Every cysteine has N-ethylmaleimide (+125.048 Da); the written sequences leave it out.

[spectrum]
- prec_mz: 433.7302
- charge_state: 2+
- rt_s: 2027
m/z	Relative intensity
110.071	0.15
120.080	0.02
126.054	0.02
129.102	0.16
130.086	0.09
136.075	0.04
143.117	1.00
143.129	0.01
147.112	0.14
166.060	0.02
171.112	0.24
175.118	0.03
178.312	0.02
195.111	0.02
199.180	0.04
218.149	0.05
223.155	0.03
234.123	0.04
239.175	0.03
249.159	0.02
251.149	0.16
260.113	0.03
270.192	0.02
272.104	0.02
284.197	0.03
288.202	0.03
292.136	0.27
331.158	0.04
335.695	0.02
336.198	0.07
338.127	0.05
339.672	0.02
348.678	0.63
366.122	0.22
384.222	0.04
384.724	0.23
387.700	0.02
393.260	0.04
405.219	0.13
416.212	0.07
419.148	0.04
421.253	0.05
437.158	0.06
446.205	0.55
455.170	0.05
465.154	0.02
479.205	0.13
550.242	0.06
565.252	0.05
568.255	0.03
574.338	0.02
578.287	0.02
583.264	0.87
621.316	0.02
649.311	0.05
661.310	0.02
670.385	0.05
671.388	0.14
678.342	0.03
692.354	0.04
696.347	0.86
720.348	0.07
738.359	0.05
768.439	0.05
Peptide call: GLLHCAK (99%)
PTMs: only the fixed ones
Chemical formula: C38H63N11O10S
Error: -2.5 ppm
Explained intensity: 81%
Bonds covered: 6 of 6
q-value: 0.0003
Order taken from the database: none
Peak labels:
ion	m/z
y1 +K	147.112
y2 +A	218.149
y3 +C	446.205
y4 +H	583.264
y4^2	292.136
y5 +L	696.347
y5^2	348.678
y6^2 +L	405.219
b2 +GL	171.112
b3 +L	284.197
b4 +H	421.253
b5 +C	649.311
b6 +A	720.348
y1-18	129.102
y1-17	130.086
y4-18	565.252
a2	143.117
a4	393.260
a5	621.316
a6	692.354
LH-28 internal	223.155
LH internal	251.149
HC-28 internal	338.127
HC internal	366.122
HCA internal	437.158
LHC internal	479.205
LHCA internal	550.242
H immonium	110.071

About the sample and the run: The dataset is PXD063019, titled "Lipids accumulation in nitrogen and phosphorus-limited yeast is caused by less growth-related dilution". Organisms in this study: Yarrowia lipolytica and Rhodotorula toruloides. Sample details: strain: IFO0880; material: cells; method: label-free data-dependent acquisition, Orbitrap Fusion Lumos. Digest: trypsin. Fragmented using HCD.